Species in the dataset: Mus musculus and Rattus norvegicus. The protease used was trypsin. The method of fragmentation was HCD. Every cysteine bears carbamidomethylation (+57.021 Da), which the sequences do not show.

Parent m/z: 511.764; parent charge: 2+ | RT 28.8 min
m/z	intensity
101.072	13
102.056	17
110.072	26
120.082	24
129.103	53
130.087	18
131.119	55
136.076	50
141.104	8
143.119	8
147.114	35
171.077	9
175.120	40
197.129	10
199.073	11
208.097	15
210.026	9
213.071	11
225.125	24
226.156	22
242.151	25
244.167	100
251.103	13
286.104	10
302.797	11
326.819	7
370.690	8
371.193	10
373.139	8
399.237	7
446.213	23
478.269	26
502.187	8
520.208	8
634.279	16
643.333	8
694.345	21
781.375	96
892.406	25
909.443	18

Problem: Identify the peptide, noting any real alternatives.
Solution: IQSSESFPK, probability 0.99

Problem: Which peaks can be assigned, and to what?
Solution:
mz,ion
101.072,Imm-Q
102.056,Imm-E
120.082,Imm-F
129.103,y1-H2O
130.087,y1-NH3
147.114,y1
225.125,b2-NH3
226.156,y2-H2O
242.151,b2
244.167,y2
446.213,y8-H2O++
478.269,y4
694.345,y6
781.375,y7
892.406,y8-NH3
909.443,y8

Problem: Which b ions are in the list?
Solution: b2.

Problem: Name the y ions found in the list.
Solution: y1, y2, y4, y6, y7 and y8.

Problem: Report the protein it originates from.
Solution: Triple functional domain protein (Trio, F1M0Z1, Rattus norvegicus), residues 286 to 294.